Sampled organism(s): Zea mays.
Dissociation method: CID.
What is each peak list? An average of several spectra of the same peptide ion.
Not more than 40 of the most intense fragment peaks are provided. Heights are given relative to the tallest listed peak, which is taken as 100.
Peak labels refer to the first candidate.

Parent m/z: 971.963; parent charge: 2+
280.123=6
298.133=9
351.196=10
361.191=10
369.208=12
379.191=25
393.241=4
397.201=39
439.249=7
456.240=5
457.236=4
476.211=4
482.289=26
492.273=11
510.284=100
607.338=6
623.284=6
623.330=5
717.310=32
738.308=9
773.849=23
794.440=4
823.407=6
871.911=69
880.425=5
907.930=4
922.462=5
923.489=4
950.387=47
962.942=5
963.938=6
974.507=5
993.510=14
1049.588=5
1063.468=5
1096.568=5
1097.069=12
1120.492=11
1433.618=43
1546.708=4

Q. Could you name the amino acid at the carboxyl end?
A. R, that is, arginine.

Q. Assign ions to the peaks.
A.
361.191 → y2 +WR
476.211 → y3 +D
623.284 → y4 +F
738.308 → y5 +D
950.387 → y7 +PD
1063.468 → y8 +L
1120.492 → y9 +G
1433.618 → y12 +PTD
717.310 → y12++
1546.708 → y13 +L
773.849 → y13++
871.911 → y15++ +PV
298.133 → b3 +EAP
397.201 → b4 +V
510.284 → b5 +L
607.338 → b6 +P
823.407 → b8 +TD
880.425 → b9 +G
993.510 → b10 +L
280.123 → b3-H2O
379.191 → b4-H2O
492.273 → b5-H2O
369.208 → a4
482.289 → a5
962.942 → precursor-H2O++
623.330 → PVLPTD internal

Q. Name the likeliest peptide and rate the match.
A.
* EAPVLPTDGLPDDFDWR, 99%

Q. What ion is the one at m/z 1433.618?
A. m/z 1433.618: y12, the last 12 residues (PTDGLPDDFDWR), charge 1+.

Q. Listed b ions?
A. b3, b4, b5, b6, b8, b9 and b10.

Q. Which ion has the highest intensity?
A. That peak, m/z 510.284, is b5: the first 5 residues (EAPVL), charge 1+.